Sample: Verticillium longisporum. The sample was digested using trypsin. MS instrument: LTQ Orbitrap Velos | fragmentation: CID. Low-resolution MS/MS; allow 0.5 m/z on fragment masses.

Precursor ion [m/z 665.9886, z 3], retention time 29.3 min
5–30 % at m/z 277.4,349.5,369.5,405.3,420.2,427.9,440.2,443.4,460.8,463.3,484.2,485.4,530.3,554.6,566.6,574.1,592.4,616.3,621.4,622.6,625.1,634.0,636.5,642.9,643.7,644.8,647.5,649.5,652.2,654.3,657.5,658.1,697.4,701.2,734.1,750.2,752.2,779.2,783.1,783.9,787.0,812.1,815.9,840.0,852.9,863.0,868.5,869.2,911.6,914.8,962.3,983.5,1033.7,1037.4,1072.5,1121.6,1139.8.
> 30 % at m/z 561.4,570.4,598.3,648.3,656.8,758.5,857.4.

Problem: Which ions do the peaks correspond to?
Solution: b(7) 857.4 | y(11)++ 570.4 | y(11)-H2O++ 561.4 | b(11)-H2O++ 598.3 | b(6) or y(14)++ 758.5 | b(14)++ 779.2 | b(16)++ 863.0 | b(17)++ 911.6 | y(4) 440.2

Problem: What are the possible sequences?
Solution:
1. HDVQDYVPTTGQTNPAPR (highly likely, 95%)

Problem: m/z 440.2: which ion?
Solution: m/z 440.2 represents y(4), namely the last 4 residues (PAPR), charge 1+.

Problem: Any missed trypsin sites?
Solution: No missed cleavages.